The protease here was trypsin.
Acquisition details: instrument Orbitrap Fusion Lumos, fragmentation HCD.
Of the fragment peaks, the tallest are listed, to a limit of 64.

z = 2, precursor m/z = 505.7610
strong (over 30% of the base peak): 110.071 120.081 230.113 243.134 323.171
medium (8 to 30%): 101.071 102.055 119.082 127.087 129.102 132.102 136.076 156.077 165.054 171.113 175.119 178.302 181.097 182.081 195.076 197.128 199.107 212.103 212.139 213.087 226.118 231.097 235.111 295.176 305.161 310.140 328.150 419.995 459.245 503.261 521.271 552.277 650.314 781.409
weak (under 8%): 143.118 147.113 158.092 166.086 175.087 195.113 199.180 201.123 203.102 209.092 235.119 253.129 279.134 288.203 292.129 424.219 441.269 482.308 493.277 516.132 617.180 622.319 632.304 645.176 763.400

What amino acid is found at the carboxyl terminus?
That is leucine or isoleucine (L/I).

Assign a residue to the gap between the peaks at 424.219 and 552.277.
Gap 128.058: glutamine (Q), residue mass 128.059.

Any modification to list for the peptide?
No, there is none to report.

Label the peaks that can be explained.
132.102 -> y1 +L, 459.245 -> y4 +PTE, 781.409 -> y7 +PPQ, 230.113 -> b2 +TQ, 424.219 -> b4 +PP, 552.277 -> b5 +Q, 243.134 -> y2-H2O, 763.400 -> y7-H2O, 212.103 -> b2-H2O, 213.087 -> b2-NH3, 310.140 -> b3-NH3, 632.304 -> b6-NH3, 323.171 -> QPP internal, 328.150 -> PTE internal, 521.271 -> PPQPT internal, 650.314 -> PPQPTE internal, 101.071 -> imm. Q, 102.055 -> imm. E

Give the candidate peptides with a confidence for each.
TQPPQPTEL (confidence 98%)

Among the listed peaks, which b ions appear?
b2, b4 and b5.

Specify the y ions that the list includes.
y1, y4 and y7.